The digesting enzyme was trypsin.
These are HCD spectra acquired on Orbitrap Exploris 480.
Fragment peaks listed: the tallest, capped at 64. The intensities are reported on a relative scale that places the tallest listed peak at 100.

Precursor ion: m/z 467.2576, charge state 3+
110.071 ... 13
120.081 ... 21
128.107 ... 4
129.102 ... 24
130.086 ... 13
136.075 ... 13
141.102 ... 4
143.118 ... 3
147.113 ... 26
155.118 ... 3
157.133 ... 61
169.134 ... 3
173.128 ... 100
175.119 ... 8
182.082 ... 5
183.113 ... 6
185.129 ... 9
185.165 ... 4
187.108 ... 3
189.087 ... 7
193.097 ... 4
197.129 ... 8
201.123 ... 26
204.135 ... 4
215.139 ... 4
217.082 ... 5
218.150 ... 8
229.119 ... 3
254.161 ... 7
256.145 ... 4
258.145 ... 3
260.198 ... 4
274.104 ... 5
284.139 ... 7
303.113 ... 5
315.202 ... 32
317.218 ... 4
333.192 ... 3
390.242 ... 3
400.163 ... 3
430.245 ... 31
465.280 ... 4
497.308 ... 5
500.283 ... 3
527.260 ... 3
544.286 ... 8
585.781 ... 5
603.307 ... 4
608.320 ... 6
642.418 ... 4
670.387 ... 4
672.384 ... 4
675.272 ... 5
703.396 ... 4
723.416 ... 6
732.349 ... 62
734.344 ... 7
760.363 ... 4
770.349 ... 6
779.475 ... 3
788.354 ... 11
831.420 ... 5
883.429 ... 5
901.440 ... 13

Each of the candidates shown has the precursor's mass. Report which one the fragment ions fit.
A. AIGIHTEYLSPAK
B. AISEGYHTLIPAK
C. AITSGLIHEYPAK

B fits best. Count of matched b and y ions: 5 for A, 9 for B and 5 for C.

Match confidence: very high
Peak assignments:
y1 147.113
y2 218.150
y3 315.202
y6 642.418
y7 779.475
y7²⁺ 390.242
y9²⁺ 500.283
y11²⁺ 608.320
b2 185.129
y1-H2O 129.102
y1-NH3 130.086
y2-NH3 201.123
a2 157.133
SEG internal 274.104
HTLI internal 465.280
imm(H) 110.071
imm(Y) 136.075
Probable second peptide in the scan: TVGMNPWK, charge 2, m/z 466.74; its peaks: b3 258.145, y2 333.192, y3 430.245, y4 544.286, y6 732.349, y7 831.420